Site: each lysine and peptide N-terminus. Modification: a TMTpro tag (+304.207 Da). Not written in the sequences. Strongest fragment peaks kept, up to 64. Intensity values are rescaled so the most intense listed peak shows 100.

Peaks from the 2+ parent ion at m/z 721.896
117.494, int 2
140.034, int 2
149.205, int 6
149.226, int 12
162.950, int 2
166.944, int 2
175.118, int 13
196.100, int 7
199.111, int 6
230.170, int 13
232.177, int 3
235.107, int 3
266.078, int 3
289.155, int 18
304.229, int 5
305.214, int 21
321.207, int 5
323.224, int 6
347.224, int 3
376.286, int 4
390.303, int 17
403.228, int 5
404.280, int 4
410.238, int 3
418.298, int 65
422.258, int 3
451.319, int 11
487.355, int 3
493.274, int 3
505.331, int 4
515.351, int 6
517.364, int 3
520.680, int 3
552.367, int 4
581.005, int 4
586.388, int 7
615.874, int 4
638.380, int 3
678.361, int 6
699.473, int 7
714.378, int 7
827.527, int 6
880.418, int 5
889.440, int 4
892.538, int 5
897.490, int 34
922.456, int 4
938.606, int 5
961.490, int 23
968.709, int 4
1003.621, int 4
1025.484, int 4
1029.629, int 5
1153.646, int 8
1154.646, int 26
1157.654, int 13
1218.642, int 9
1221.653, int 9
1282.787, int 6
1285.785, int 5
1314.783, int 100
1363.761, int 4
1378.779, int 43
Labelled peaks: 175.118 is y1 +R, 1025.484 is y8, 418.298 is b1 +L, 515.351 is b2 +P, 586.388 is b3 +A, 699.473 is b4 +L, 827.527 is b5 +Q, 961.490 is y8-CH4SO, 390.303 is a1, 487.355 is a2, 410.238 is int(PALQ), 305.214 is intact tag
Leading candidate: LPALQM[+15.9949]FM[+15.9949]R
Chance of being right: 99%
Next best: n/a
PTMs: oxidation on M6 and oxidation on M8; Elemental formula: C58[13C]7H108N14[15N]2O16S2; Matched intensity: 27%; From protein: 55 kDa erythrocyte membrane protein (Mpp1, P70290); Location: 156-164; Residues the ladder does not order: M6-M8

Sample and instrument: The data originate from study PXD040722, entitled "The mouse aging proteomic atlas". Sample species: Mus musculus. Enzymatic digestion was performed using trypsin. The instrument used was Orbitrap Fusion Lumos.